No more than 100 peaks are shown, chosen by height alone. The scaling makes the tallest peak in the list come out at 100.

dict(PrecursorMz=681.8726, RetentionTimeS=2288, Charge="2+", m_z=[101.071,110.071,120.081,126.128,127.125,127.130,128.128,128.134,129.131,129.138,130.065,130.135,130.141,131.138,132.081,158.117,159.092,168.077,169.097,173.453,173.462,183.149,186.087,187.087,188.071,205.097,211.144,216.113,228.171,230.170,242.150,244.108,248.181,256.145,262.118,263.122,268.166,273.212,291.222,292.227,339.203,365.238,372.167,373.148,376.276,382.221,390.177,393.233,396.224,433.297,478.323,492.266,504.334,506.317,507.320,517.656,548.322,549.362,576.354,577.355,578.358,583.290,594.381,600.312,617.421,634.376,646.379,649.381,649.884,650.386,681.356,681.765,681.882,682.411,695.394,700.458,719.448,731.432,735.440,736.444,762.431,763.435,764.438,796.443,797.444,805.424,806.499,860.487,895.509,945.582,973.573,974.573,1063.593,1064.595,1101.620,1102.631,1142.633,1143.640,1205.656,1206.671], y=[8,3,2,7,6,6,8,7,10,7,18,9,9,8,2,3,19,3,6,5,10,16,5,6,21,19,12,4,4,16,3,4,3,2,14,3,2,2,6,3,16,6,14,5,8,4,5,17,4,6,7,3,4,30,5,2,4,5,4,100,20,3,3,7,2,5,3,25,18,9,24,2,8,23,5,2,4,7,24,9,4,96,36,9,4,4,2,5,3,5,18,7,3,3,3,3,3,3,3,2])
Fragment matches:
  205.097 y1 +W
  262.118 y2 +G
  390.177 y3 +Q
  600.312 y5 +PL
  393.233 b1 +[TMT6plex]-Y
  506.317 b2 +I
  577.355 b3 +A
  763.435 b4 +W
  860.487 b5 +P
  973.573 b6 +L
  1101.620 b7 +Q
  187.087 y1-H2O
  244.108 y2-H2O
  372.167 y3-H2O
  373.148 y3-NH3
  583.290 y5-NH3
  365.238 a1
  478.323 a2
  549.362 a3
  735.440 a4
  945.582 a6
  183.149 internal-PL-CO
  186.087 internal-QG
  211.144 internal-PL
  242.150 internal-LQ
  339.203 internal-PLQ
  396.224 internal-PLQG
  101.071 imm Q
  159.092 imm W
  230.170 cleaved tag
  126.128 tag reporter
  127.125 tag reporter
  127.130 tag reporter
  128.128 tag reporter
  128.134 tag reporter
  129.131 tag reporter
  129.138 tag reporter
  130.135 tag reporter
  130.141 tag reporter
  131.138 tag reporter
  263.122 y2 isotope
  507.320 b2 isotope
  578.358 b3 isotope
  736.444 a4 isotope
  764.438 b4 isotope
  974.573 b6 isotope
  1102.631 b7 isotope
Peptide call: [TMT6plex]-YIAWPLQGW, probability 0.99
Modified residues: a TMT 6/10/11-plex tag on the N-terminus
Formula: C66[13C]4H96N13[15N]O14
Theoretical neutral mass: 1361.7335 Da
Explained intensity: 67%
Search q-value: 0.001
Observed mass: 1361.731 Da
Specificity: one end was not made by the enzyme
Residues the ladder does not order: none

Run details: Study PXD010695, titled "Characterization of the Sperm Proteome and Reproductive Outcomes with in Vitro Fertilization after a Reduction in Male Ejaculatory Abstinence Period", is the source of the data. In terms of species, the sample is from Homo sapiens. Recorded for this sample: material: sperm from semen; clinical group: normal. Protease for the digest: trypsin. Instrument: Orbitrap Fusion (fragmentation by HCD).